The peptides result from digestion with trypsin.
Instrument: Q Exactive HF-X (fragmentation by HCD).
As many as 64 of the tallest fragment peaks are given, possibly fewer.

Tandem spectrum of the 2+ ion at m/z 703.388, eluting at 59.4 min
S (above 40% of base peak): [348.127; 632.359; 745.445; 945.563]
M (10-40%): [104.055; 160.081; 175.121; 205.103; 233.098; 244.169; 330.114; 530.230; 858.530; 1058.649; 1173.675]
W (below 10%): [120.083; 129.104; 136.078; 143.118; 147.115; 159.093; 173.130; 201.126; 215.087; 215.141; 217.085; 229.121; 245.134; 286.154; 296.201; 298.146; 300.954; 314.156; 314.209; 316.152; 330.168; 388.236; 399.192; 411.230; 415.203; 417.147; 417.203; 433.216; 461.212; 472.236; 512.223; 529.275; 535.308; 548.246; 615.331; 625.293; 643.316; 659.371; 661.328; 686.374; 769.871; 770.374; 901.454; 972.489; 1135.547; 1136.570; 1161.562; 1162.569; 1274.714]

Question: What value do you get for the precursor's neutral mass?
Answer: The m/z less the proton mass (1.00728), all multiplied by 2, is 1404.761 Da.

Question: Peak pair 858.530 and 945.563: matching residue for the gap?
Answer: Peak-to-peak difference 87.033; matches serine (S), residue mass 87.032.

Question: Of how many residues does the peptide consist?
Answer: 13 amino acid residues.

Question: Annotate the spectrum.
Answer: y1 +R at 175.12, y4 +GGV at 388.24, y5 +F at 535.31, y6 +P at 632.36, y7 +I at 745.45, y8 +I at 858.53, y9 +S at 945.56, y10 +L at 1058.65, y11 +D at 1173.68, b2 +MT at 233.10, b3 +D at 348.13, b4 +L at 461.21, b5 +S at 548.25, b6 +I at 661.33, y6-NH3 at 615.33, b2-H2O at 215.09, b3-H2O at 330.11, b5-H2O at 530.23, b6-H2O at 643.32, a2 at 205.10, a4 at 433.22, int LS-CO at 173.13, int LS at 201.13, int TD at 217.09, int DL at 229.12, int LSI-H2O at 296.20, int DLS-H2O at 298.15, int LSI at 314.21, int DLS at 316.15, int TDL at 330.17, int TDLS at 417.20, imm M at 104.06, imm F at 120.08

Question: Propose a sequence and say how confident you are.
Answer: MTDLSIIPFGGVR
Est. probability: 99%

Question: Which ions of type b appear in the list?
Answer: b2, b3, b4, b5 and b6.